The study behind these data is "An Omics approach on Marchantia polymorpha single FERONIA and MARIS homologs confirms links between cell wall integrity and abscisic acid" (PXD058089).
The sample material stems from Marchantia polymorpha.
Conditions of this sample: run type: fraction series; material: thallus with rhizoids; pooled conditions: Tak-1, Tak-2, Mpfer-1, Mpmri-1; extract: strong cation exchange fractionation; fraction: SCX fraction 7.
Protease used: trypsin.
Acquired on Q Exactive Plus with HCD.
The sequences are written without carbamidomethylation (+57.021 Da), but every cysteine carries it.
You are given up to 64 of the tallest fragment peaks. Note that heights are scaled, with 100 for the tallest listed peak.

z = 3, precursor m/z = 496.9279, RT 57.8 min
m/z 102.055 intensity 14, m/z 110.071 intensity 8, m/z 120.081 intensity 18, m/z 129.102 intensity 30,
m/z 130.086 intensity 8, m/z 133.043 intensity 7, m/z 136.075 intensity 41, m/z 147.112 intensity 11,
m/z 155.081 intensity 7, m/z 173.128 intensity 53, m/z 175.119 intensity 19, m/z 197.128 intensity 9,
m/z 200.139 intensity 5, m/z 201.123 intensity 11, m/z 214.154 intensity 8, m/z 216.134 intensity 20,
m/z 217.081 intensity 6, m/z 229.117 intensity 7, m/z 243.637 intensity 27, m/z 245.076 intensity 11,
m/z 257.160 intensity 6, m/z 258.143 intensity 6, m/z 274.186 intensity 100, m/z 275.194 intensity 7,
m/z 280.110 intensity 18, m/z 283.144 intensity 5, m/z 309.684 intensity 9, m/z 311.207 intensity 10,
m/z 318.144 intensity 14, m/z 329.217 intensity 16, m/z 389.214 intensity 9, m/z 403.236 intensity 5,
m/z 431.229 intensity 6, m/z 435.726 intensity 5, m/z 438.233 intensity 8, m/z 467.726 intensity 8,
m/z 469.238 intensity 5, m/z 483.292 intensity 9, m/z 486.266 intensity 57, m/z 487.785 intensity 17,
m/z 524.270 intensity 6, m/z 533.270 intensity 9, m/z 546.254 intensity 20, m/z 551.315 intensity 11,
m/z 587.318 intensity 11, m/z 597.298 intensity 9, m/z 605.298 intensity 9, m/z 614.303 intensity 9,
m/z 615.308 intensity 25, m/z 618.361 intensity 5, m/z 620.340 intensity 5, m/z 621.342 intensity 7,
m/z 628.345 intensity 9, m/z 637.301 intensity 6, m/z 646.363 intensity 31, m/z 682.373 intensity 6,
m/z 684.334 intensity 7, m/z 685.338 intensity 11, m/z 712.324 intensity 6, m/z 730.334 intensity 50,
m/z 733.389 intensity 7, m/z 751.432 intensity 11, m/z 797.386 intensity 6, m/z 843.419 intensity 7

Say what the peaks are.
ion	m/z
immonium E	102.055
immonium Y	136.075
int PG	155.081
y1	175.119
int LD-CO	201.123
b2	216.134
int DE-CO	217.081
int LD	229.117
y4(2+)	243.637
int DE	245.076
y2-NH3	257.160
y2	274.186
b3-H2O	311.207
int PGY	318.144
b3	329.217
y3	389.214
int IPGY	431.229
y4-NH3	469.238
b5	483.292
y4	486.266
int PGYLD	546.254
y5-H2O	597.298
y5	615.308
b6-H2O	628.345
y6-H2O	712.324
y6	730.334
y7	843.419

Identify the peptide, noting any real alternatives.
SKIPGYLDEPDVR (confident, 99%)

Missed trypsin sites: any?
Total missed: 1 (after K2).

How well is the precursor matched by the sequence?
-0.1 ppm, based on a calculated m/z of 496.9279.